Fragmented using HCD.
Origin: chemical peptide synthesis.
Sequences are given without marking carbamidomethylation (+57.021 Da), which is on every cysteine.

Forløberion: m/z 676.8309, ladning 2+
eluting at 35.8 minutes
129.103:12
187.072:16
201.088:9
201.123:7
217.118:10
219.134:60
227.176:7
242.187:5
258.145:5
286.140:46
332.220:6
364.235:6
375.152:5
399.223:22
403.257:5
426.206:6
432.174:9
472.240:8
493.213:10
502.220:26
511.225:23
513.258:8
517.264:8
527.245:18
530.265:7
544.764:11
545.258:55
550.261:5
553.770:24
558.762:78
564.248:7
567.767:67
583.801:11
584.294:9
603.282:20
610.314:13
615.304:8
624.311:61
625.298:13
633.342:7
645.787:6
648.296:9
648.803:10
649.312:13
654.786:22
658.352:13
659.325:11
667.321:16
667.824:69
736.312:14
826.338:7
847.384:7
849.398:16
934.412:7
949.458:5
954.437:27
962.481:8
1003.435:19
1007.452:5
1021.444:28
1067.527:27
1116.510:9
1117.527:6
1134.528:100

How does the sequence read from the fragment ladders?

For precursor m/z 676.8309 and charge 2+: neutral mass 1351.647 Da.

y series (read from the C-terminus; start 19.018, water plus a proton):
y2 219.134: +200.116 = perhaps L/I + S, or T + V (order unknown)
y3 332.220: +113.086 = L/I
y? 826.338: +494.118 = residues left unassigned
y? 954.437: +128.099 = K
y? 1067.527: +113.090 = L/I
Spacing between the final y ion and MH+: 285.13 = perhaps E + R (order unknown)

b series, reading in from the N-terminus, initial value a proton (1.007):
b? 187.072: +186.065 = perhaps W, or A + D, or E + G (order unknown)
b? 286.140: +99.068 = V
b? 399.223: +113.083 = L/I
b? 847.384: +448.161 = residues left unassigned
b? 934.412: +87.028 = S
b? 1021.444: +87.032 = S
b? 1134.528: +113.084 = L/I
Difference between MH+ less water and the last b ion: 200.12 = perhaps L/I + S, or T + V (order unknown)

The complement of y 826.338 lies 320.06 from b 847.384: perhaps C(+57.02) + C(+57.02)

Combined: <gap 186.065>VLK<gap 320.06>SSL<gap 200.116>. These steps give only the mass of each gap. L is written for L/I.

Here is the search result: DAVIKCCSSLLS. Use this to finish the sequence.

186.065 = DA (calculated 186.064)
320.06 = C(cam)C(cam) (calculated 320.061)
200.116 = LS (calculated 200.116)
Its calculated mass is 1351.648 Da, and the precursor gives 1351.647.

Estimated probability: 99%
Identified fragments: 219.134 = y2, 332.220 = y3, 826.338 = y7, 954.437 = y8, 1067.527 = y9, 583.801 = y10^2, 187.072 = b2, 286.140 = b3, 399.223 = b4, 847.384 = b7, 934.412 = b8, 1021.444 = b9, 511.225 = b9^2, 1134.528 = b10, 567.767 = b10^2, 624.311 = b11^2, 201.123 = y2-H2O, 648.296 = y6-H2O, 610.314 = y11-H2O^2, 1003.435 = b9-H2O, 502.220 = b9-H2O^2, 1116.510 = b10-H2O, 558.762 = b10-H2O^2, 615.304 = b11-H2O^2, 258.145 = a3, 667.824 = p-H2O^2, 227.176 = internal-LL, 242.187 = internal-IK